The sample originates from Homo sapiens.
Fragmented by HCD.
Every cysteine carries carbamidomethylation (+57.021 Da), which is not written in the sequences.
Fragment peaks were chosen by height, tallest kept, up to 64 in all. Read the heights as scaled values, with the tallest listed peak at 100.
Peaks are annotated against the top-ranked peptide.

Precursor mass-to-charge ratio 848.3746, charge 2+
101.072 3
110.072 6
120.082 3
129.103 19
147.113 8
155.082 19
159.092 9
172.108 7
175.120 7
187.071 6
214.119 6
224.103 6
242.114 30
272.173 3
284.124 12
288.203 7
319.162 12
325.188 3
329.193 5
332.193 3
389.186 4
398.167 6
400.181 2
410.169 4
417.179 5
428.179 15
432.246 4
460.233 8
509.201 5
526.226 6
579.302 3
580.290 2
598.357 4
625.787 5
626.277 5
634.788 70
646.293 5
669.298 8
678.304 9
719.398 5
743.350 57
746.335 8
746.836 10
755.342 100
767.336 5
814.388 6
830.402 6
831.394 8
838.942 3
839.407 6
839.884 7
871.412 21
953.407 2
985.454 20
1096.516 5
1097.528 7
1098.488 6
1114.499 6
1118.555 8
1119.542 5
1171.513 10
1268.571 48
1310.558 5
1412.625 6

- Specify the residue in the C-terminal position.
  Arginine, i.e. R.

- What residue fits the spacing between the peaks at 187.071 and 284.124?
  Taking the difference yields 97.053, in agreement with proline (P), residue mass 97.053.

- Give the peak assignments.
  175.120 y1 +R, 272.173 y2 +P, 329.193 y3 +G, 460.233 y4 +M, 646.293 y6 +GQ[Deamidated], 743.350 y7 +P, 814.388 y8 +A, 871.412 y9 +G, 985.454 y10 +N, 1114.499 y11 +E, 1171.513 y12 +G, 1268.571 y13 +P, 634.788 y13++, 678.304 y14++ +S, 1412.625 y15 +G, 755.342 y16++ +P, 187.071 b2 +GE, 284.124 b3 +P, 428.179 b5 +GS, 953.407 b11, 625.787 y13-H2O++, 626.277 y13-NH3++, 669.298 y14-H2O++, 746.335 y16-H2O++, 746.836 y16-NH3++, 410.169 b5-H2O, 400.181 a5, 155.082 int. PG, 224.103 int. PGS-H2O, 242.114 int. PGS, 398.167 int. PGEN, 526.226 int. PGENGA

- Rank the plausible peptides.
  GEPGSPGENGAPGQ[Deamidated]MGPR [very high]

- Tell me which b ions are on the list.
  b2, b3, b5 and b11.

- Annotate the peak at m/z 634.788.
  Ion: y13++. m/z: 634.788. Corresponds to the last 13 residues (PGENGAPGQMGPR), charge 2+.